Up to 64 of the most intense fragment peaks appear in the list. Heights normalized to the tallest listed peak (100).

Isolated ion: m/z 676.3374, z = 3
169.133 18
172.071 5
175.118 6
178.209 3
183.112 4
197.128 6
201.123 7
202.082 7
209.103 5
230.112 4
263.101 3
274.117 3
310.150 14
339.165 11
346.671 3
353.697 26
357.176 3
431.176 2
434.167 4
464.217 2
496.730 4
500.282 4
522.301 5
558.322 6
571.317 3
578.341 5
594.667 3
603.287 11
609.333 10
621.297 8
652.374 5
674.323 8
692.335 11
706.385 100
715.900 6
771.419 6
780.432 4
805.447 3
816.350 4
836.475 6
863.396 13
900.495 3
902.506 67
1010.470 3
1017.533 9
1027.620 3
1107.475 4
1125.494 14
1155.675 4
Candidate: AHTPDVAGNFDPVPSAYLR, probability 99%
Formula: C91H135N25O28
Monoisotopic mass: 2025.9908 Da
Error: -0.2 ppm
Backbone bonds with an ion: 12 of 18
Organism: Mycolicibacterium smegmatis
Precursor neutral mass: 2025.990 Da
Order not fixed by the main ion series: A1-H2, P4-V6, G8-N9, A16-L18
Fragment assignments: int. PV-CO 169.133; int. GN 172.071; y1 175.118; int. PV 197.128; b2 209.103; int. FD 263.101; b3 310.150; b7++ 346.671; y6++ 353.697; int. GNFD 434.167; b10-H2O++ 496.730; y4 522.301; b6-H2O 603.287; y5 609.333; b6 621.297; b7-H2O 674.323; b7 692.335; y6 706.385; y7 805.447; b9 863.396; y8 902.506; b10 1010.470; y9 1017.533; b11-H2O 1107.475; b11 1125.494

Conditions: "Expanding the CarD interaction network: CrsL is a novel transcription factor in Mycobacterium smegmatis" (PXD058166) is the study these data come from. The specimen is from Mycolicibacterium smegmatis. Sample conditions: material: cells; genotype: ApeB-FLAG; treatment: anhydrotetracycline induction; dose: 10 ng/mL anhydrotetracycline; time: stationary phase (24 h); medium: Middlebrook 7H9 with 0.2% glycerol and 0.05% Tween 80; extract: anti-FLAG immunoprecipitation eluate. Digestion of the proteins employed trypsin. Mass spectrometer Orbitrap Fusion Lumos, fragmentation HCD.